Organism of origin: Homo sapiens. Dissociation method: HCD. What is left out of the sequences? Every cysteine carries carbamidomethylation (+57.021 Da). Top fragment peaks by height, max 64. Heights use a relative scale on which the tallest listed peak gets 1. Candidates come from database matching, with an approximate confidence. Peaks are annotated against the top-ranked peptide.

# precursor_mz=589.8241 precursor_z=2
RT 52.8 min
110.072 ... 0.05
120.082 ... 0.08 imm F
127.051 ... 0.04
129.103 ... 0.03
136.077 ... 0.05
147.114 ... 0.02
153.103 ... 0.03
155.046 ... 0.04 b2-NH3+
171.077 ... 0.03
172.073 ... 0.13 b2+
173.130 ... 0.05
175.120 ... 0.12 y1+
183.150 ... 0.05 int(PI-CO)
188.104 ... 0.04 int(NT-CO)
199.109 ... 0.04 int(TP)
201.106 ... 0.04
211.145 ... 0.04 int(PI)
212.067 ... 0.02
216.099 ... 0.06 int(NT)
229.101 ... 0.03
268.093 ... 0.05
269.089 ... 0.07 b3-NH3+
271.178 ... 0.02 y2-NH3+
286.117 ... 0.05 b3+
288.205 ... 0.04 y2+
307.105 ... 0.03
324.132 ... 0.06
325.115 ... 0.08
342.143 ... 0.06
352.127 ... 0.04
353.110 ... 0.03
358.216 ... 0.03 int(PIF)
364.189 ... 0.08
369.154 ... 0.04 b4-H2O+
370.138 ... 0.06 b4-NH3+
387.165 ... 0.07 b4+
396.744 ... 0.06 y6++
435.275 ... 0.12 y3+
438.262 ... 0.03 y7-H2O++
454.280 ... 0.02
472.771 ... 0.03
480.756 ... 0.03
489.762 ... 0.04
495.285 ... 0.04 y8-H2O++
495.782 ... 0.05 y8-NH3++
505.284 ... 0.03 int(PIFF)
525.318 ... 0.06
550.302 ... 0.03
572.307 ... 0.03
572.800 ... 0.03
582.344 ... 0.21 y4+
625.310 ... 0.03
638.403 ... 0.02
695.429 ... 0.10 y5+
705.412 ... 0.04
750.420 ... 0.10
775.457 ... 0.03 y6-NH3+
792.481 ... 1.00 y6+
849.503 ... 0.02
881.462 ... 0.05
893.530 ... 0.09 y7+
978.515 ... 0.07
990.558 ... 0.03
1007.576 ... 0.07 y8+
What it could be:
  GNNTPIFFIR [0.99]
PTMs: none | Chemical formula: C55H83N15O14 | Precursor mass error: +7.8 ppm | Bonds covered: 8 of 9 | Protein: Catalase (CAT, P04040) | Location: 147-156 | Observed mass: 1177.634 Da | Order not fixed by the main ion series: G1-N2